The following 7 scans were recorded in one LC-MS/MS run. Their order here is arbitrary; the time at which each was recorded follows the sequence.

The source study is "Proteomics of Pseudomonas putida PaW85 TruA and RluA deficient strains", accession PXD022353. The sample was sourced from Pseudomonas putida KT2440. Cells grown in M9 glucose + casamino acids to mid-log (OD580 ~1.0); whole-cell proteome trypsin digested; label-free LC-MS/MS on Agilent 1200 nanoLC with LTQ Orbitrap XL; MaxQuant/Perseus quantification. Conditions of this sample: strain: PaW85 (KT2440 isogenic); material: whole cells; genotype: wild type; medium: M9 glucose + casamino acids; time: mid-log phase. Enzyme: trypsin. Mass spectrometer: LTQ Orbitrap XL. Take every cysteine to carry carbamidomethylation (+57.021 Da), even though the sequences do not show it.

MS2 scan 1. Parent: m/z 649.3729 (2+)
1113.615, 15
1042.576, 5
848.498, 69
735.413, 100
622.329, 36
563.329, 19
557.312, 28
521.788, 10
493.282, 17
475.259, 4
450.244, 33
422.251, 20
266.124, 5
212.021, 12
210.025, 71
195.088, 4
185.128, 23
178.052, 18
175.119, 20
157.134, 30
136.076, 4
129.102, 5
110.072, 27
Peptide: ALAGHILFTAQR, 99%
Annotation: {"y1": 175.119, "y4": 475.259, "y5": 622.329, "y6": 735.413, "y7": 848.498, "y8(2+)": 493.282, "y9": 1042.576, "y9(2+)": 521.788, "y10": 1113.615, "y10(2+)": 557.312, "b2": 185.128, "b5": 450.244, "b6": 563.329, "a2": 157.134, "a5": 422.251, "internal GH": 195.088, "internal AGH": 266.124, "immonium H": 110.072}
Recorded at 116.0 min

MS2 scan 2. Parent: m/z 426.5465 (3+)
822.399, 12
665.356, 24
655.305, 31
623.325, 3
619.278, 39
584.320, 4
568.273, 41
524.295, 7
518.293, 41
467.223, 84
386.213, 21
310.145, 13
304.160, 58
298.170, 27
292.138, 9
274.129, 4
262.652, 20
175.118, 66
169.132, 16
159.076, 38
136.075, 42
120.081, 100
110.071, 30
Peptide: GPHLFASTYER, 99%
Annotation: {"y1": 175.118, "y2": 304.160, "y3": 467.223, "y4": 568.273, "y5": 655.305, "b3": 292.138, "b6": 623.325, "b3-18": 274.129, "internal AS": 159.076, "immonium H": 110.071, "immonium F": 120.081, "immonium Y": 136.075}
Recorded at 91.4 min

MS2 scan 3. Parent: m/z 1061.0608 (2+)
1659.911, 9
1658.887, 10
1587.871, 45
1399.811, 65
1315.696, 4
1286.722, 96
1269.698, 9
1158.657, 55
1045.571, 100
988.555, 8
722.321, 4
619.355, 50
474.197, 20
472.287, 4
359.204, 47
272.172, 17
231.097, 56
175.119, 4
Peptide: VSFEAGMIQLGGQAIFLSPR, 99%
Annotation: {"y1": 175.119, "y2": 272.172, "y3": 359.204, "y4": 472.287, "y5": 619.355, "y9": 988.555, "y10": 1045.571, "y11": 1158.657, "y12": 1286.722, "y13": 1399.811, "y15": 1587.871, "y16": 1658.887, "b7": 722.321, "y12-17": 1269.698}
Recorded at 237.9 min

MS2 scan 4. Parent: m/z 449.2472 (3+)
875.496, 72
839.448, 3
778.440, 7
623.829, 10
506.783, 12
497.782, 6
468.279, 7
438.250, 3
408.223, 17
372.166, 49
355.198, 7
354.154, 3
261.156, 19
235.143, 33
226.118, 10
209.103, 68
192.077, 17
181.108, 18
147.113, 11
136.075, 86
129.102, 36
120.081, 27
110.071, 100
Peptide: VYAHPSGLIFNK, 99%
Annotation: {"y1": 147.113, "y2": 261.156, "y3": 408.223, "y7": 778.440, "y8": 875.496, "y8(2+)": 438.250, "y9(2+)": 506.783, "y11(2+)": 623.829, "y1-18": 129.102, "y9-18(2+)": 497.782, "a2": 235.143, "internal AH-28": 181.108, "internal AH": 209.103, "internal PSGL": 355.198, "internal YAH": 372.166, "internal PSGLI": 468.279, "immonium H": 110.071, "immonium F": 120.081, "immonium Y": 136.075}
Recorded at 110.1 min

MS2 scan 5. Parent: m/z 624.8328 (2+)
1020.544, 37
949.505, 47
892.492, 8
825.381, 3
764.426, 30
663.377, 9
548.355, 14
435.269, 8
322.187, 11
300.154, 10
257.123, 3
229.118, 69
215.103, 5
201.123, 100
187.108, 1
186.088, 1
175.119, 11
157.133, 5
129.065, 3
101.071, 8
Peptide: DLAGQTDLLFR, 99%
Annotation: {"y1": 175.119, "y2": 322.187, "y3": 435.269, "y4": 548.355, "y5": 663.377, "y6": 764.426, "y7": 892.492, "y8": 949.505, "y9": 1020.544, "b2": 229.118, "b3": 300.154, "a2": 201.123, "internal AG": 129.065, "internal GQ": 186.088, "internal AGQ": 257.123, "immonium Q": 101.071}
Recorded at 174.2 min

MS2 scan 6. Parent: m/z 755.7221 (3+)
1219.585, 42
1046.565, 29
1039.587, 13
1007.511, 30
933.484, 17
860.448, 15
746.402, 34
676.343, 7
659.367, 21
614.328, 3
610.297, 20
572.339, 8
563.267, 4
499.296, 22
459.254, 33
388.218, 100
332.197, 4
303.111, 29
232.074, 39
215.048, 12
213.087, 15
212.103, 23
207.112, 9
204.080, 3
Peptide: ACAFLLKELPDFNSSLAPSGK, 99%
Annotation: {"y4": 388.218, "y5": 459.254, "y6": 572.339, "y7": 659.367, "y8": 746.402, "y9": 860.448, "y10": 1007.511, "y12": 1219.585, "y12(2+)": 610.297, "b2": 232.074, "b3": 303.111, "b5": 563.267, "b6": 676.343, "b8": 933.484, "b9": 1046.565, "a2": 204.080, "internal PD": 213.087, "internal AFL": 332.197}
Recorded at 197.7 min

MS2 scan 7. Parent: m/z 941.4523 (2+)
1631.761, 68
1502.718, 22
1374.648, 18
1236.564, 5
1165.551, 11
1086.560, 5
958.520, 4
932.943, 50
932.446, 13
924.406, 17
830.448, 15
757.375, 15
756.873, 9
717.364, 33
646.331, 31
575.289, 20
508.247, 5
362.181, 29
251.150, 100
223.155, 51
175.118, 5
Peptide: HLEQCQQQLAASNQAR, 99%
Annotation: {"y1": 175.118, "y5": 575.289, "y6": 646.331, "y7": 717.364, "y8": 830.448, "y9": 958.520, "y10": 1086.560, "y12": 1374.648, "y13": 1502.718, "y14": 1631.761, "b2": 251.150, "b4": 508.247, "b7": 924.406, "b9": 1165.551, "b10": 1236.564, "b3-18": 362.181, "a2": 223.155, "precursor-18(2+)": 932.446, "precursor-17(2+)": 932.943}
Recorded at 47.1 min